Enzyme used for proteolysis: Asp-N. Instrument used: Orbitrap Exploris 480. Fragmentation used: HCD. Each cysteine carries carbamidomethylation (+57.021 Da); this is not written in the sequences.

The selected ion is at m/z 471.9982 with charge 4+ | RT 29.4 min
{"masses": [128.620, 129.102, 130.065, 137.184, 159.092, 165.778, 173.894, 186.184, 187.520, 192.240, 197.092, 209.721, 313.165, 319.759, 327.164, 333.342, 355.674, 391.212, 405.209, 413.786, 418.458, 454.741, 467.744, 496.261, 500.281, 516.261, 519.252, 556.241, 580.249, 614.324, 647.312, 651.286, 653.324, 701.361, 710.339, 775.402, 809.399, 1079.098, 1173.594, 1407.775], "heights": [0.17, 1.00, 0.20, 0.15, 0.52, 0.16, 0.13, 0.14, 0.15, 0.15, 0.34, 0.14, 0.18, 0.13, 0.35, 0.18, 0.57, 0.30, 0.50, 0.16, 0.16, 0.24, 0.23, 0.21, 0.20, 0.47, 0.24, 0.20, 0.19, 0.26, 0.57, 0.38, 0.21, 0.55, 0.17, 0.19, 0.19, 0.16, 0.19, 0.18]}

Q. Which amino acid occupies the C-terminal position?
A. Serine [S].

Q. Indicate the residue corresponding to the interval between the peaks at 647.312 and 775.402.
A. For a gap of 128.090, the match is lysine (K), with residue mass 128.095.

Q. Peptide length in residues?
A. The peptide has 16 residues.

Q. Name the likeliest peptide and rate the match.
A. DRMIHGVVTTKQERQS
Chance of being right: 99%
Other possibilities: n/a

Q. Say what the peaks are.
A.
519.25 y4
647.31 y5
775.40 y6
516.26 b4
653.32 b5
327.16 b5 2+
710.34 b6
355.67 b6 2+
809.40 b7
405.21 b7 2+
454.74 b8 2+
496.26 b9-H2O 2+
467.74 precursor-NH3 4+

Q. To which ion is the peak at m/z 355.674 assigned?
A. The peak at m/z 355.674 comes from b6 2+, that is, the first 6 residues (DRMIHG), charge 2+.